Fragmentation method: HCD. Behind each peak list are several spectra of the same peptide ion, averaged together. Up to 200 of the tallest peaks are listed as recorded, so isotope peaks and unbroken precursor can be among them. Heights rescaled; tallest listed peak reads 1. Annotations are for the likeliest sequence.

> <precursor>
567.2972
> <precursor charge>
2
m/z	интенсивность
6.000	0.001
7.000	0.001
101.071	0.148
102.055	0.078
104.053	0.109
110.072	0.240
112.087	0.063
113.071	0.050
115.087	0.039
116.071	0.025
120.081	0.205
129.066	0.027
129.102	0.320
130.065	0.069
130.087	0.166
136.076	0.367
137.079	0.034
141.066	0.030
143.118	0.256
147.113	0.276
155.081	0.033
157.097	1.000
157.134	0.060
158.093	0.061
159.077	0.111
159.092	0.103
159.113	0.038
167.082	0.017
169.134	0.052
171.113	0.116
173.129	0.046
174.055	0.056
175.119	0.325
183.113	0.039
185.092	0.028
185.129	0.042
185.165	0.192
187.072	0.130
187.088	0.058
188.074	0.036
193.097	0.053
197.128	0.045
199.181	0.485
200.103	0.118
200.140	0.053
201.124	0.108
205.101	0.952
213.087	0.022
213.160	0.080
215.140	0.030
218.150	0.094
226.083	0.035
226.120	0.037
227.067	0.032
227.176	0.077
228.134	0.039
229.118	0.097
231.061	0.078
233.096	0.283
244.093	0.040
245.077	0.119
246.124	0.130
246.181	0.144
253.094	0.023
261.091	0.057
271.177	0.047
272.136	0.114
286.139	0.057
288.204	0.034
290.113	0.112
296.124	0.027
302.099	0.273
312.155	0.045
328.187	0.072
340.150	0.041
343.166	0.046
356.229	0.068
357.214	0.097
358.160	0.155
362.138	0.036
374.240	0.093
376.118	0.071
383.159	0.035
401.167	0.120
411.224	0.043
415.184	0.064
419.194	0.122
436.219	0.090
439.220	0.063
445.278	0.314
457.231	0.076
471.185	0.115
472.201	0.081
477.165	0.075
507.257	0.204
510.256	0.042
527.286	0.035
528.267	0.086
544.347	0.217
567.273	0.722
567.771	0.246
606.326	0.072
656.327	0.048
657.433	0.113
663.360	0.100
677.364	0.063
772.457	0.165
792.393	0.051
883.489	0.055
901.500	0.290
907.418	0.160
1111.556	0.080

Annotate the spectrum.
205.101 a2, 129.102 y1-H2O, 445.278 y4, 901.500 y8, 233.096 b2, 147.113 y1, 544.347 y5, 130.087 y1-NH3, 772.457 y7, 358.160 internal EDI, 101.071 immonium Q, 246.181 y2, 657.433 y6, 104.053 immonium M, 357.214 y3-NH3, 374.240 y3, 102.055 immonium E, 457.231 internal EDIV, 477.165 b4, 328.187 internal DIV, 376.118 internal MED, 356.229 y3-H2O, 883.489 y8-H2O, 340.150 internal EDI-H2O, 362.138 b3

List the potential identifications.
TMEDIVAQVK
P(correct): 0.99

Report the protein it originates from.
Aerotaxis receptor (aer, P50466), residues 431 to 440.